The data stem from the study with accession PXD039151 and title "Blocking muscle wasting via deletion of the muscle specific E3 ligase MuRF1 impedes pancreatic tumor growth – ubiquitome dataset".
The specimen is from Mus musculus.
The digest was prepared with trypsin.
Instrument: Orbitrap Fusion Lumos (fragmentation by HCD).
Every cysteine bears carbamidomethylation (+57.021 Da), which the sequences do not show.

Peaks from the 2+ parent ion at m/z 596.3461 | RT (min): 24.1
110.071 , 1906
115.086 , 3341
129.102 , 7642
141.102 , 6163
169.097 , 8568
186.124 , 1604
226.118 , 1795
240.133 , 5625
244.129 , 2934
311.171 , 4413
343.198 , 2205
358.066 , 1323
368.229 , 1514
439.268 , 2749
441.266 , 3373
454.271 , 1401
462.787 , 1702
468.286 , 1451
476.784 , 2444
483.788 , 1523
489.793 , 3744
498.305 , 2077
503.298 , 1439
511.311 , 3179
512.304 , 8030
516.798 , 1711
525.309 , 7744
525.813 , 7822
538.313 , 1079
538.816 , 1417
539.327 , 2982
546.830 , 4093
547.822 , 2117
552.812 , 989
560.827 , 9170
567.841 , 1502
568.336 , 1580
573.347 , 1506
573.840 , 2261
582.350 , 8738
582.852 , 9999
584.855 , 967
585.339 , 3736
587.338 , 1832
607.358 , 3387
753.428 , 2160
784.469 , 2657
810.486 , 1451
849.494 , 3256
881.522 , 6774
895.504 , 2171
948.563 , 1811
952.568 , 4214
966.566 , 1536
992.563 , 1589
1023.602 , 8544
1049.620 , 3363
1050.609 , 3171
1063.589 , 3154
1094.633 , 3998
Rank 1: unidentified